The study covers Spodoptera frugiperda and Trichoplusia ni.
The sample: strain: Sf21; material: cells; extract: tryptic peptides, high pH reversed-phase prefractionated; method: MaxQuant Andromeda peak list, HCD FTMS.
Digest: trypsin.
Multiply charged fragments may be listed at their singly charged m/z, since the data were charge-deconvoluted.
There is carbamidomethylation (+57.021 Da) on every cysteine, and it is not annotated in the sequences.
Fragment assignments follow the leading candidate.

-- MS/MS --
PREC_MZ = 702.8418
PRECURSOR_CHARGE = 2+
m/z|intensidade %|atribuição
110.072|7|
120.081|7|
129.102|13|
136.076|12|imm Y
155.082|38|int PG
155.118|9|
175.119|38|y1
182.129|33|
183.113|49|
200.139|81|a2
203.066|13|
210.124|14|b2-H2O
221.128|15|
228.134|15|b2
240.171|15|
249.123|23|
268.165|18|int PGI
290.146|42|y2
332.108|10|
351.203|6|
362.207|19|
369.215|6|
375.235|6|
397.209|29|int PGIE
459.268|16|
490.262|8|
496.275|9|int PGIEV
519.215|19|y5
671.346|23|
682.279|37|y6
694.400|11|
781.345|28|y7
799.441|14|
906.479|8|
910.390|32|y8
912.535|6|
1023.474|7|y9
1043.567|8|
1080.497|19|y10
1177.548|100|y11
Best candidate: QVPGIEVYGGDDR (99%)
Modifications: none
Molecular formula: C60H93N17O22
Theoretical neutral mass: 1403.6681 Da
Error: +0.7 ppm
Explained intensity: 62%
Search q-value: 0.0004
Stretches of unproven order: Q1-V2, G9-D11